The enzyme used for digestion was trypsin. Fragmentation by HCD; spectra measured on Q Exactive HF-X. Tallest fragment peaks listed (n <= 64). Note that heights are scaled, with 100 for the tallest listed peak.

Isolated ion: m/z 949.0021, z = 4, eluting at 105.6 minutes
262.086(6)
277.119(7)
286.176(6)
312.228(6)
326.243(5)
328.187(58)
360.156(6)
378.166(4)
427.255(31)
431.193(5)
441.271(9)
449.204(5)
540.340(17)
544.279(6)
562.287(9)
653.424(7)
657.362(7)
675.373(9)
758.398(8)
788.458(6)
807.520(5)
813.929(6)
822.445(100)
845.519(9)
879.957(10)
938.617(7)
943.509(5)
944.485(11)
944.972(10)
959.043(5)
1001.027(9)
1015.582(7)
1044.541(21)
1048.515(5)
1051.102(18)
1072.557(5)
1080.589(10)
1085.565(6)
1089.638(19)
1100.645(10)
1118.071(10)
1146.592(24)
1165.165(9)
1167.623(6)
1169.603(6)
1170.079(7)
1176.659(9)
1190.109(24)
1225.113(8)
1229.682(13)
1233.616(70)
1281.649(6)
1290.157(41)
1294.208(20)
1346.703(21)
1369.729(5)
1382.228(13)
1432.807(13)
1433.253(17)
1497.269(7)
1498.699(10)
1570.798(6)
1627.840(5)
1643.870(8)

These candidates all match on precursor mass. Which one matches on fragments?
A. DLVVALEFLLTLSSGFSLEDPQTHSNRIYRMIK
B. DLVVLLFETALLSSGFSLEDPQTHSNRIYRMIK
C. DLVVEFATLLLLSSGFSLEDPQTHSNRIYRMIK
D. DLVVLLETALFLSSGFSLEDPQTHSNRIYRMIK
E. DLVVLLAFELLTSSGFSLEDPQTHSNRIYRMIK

The peptide is DLVVLLFETALLSSGFSLEDPQTHSNRIYRMIK (B).

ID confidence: 99%
Fragment annotation: 822.445 = y13^2+; 1233.616 = y21^2+; 328.187 = b3; 1290.157 = y22^2+; 427.255 = b4; 1190.109 = y20^2+; 1146.592 = y19^2+; 1044.541 = y17^2+; 1346.703 = y23^2+; 540.340 = b5; 1382.228 = y24^2+; 944.485 = y15^2+; 879.957 = y14^2+; 1118.071 = y18^2+; 1001.027 = y16^2+; 1643.870 = y13; 1225.113 = y21-17^2+; 277.119 = FE internal; 1497.269 = y26^2+; 653.424 = b6; 360.156 = FET-18 internal; 312.228 = LVV internal; 1281.649 = y22-17^2+; 1570.798 = y27^2+; 286.176 = TAL internal; 813.929 = y13-17^2+; 326.243 = VLL internal; 449.204 = FETA internal; 378.166 = FET internal